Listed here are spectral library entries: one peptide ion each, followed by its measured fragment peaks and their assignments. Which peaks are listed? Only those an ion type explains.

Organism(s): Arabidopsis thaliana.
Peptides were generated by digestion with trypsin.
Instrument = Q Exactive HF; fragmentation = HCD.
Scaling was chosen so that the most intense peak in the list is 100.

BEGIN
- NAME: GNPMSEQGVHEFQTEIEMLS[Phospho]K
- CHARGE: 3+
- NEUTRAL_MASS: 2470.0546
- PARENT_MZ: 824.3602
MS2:
101.0712	15 "immonium Q"
104.0530	14 "immonium M"
110.0715	62 "immonium H"
120.0810	22 "immonium F"
129.1023	24 "y1-H2O"
130.0862	13 "y1-NH3"
147.1127	16 "y1"
155.0452	43 "b2-NH3"
172.0714	55 "b2"
201.1053	100 "internal PM-CO"
216.1339	39 "y2-H3PO4"
229.1001	50 "internal PM"
241.1291	14 "a3"
252.0975	39 "b3-NH3"
267.1092	13 "internal HE"
269.1240	27 "b3"
314.1106	17 "y2"
316.1324	22 "internal PMS"
329.2177	49 "y3-H3PO4"
383.1372	16 "b4-NH3"
402.1629	13 "internal SEQG"
445.1742	11 "internal PMSE"
460.2592	54 "y4-H3PO4"
589.3022	32 "y5-H3PO4"
702.3907	25 "y6-H3PO4"
737.3542	28 "y12-H3PO4++"
767.3345	14 "y19+++"
815.3913	16 "y14-H3PO4++"
831.4300	13 "y7-H3PO4"
932.4755	32 "y8-H3PO4"
987.4666	69 "y17-H3PO4++"
1052.9871	34 "y18-H3PO4++"
1060.5217	14 "y9-H3PO4"
1101.5107	20 "y19-H3PO4++"
1207.6025	25 "y10-H3PO4"
1336.6401	15 "y11-H3PO4"
1473.6868	15 "y12-H3PO4"
END
Confidence: near certain, 99%

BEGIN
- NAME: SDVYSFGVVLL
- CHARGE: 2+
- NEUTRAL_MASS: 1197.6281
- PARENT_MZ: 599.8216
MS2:
120.0808	40 "immonium F"
132.1018	95 "y1"
136.0755	79 "immonium Y"
175.0709	26 "a2"
203.0658	70 "b2"
245.1857	100 "y2"
256.1649	35 "internal GVV"
274.1397	16 "a3"
292.1283	22 "internal SFG"
302.1347	56 "b3"
304.1658	21 "internal FGV"
391.1964	37 "internal SFGV"
447.1884	12 "b4-H2O"
455.1908	14 "internal YSFG"
465.1995	14 "b4"
728.3209	12 "a7"
738.3072	23 "b7-H2O"
756.3171	35 "b7"
837.3745	19 "b8-H2O"
855.3808	16 "b8"
END
Confidence: very likely, 95%

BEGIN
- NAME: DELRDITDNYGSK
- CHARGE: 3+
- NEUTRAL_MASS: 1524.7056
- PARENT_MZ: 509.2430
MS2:
102.0554	21 "immonium E"
112.0872	14 "immonium R-NH3"
129.1024	33 "y1-H2O"
130.0864	21 "y1-NH3"
136.0759	49 "immonium Y"
147.1130	30 "y1"
216.1347	10 "y2-H2O"
217.0819	100 "a2"
230.0770	14 "internal DN"
234.1451	31 "y2"
245.0768	41 "b2"
291.1663	62 "y3"
315.1482	11 "b5++"
335.1361	13 "internal NYG"
385.2196	27 "internal LRD"
454.2292	44 "y4"
514.2578	17 "b4"
551.2478	10 "y5-NH3"
568.2721	33 "y5"
629.2892	90 "b5"
632.3181	10 "y11-H2O++"
632.8144	12 "y11-NH3++"
641.3268	44 "y11++"
666.2743	11 "y6-NH3"
683.3001	50 "y6"
714.3796	37 "a6"
742.3708	25 "b6"
784.3468	34 "y7"
END
Confidence: near certain, 99%